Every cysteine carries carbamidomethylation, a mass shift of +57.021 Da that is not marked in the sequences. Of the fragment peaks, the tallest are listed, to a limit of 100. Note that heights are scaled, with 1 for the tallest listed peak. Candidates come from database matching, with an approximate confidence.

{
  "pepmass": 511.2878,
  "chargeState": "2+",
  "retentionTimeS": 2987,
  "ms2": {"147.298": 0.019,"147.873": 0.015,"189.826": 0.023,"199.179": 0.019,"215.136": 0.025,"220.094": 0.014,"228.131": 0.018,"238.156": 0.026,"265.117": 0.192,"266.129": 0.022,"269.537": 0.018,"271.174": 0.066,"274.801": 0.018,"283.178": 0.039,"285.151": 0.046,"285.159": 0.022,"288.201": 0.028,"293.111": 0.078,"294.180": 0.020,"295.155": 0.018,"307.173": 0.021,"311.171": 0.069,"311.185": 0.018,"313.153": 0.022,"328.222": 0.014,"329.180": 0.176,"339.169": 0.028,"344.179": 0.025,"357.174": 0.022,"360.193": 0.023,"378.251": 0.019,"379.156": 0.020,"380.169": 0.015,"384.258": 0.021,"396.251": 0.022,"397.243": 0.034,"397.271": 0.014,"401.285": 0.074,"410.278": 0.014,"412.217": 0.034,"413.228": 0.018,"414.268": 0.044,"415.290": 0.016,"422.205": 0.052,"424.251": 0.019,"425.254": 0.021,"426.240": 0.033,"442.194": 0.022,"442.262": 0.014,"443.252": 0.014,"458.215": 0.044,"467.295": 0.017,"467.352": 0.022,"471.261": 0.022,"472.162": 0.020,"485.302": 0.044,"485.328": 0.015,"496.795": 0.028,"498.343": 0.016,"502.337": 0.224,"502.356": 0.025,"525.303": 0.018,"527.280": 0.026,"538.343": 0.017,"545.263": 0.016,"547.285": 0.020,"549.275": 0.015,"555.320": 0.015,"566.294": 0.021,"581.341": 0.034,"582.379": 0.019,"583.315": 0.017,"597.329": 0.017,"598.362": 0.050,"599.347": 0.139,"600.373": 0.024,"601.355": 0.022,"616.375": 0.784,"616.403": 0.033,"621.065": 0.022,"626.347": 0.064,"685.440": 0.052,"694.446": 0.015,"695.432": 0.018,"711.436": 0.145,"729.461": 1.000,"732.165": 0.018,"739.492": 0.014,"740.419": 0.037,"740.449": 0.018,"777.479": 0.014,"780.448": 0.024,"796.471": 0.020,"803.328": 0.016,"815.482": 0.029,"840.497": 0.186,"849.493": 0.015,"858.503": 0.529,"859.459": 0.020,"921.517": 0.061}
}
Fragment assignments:
y2 +IR	288.201
y3 +L	401.285
y4 +T	502.337
y5 +N	616.375
y6 +I	729.461
y7 +E	858.503
b2 +YE	293.111
y2-NH3	271.174
y3-NH3	384.258
y4-NH3	485.302
y5-H2O	598.362
y5-NH3	599.347
y7-H2O	840.497
a2	265.117
internal TL	215.136
internal IN	228.131
internal INT-H2O	311.171
internal TLI	328.222
internal INT	329.180
internal EIN	357.174
internal INTL	442.262
Sequence: YEINTLIR
Confidence: near certain
Formula: C46H76N12O14
Calculated mass: 1020.5604 Da
Order not shown by the fragments: I7-R8

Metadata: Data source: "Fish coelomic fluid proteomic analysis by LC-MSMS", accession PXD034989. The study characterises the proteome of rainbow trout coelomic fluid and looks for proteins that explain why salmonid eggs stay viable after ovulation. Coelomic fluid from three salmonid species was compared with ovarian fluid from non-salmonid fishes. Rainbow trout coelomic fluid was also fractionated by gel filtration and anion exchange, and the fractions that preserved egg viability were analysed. The proteins had been digested by trypsin. These spectra were measured on timsTOF Pro.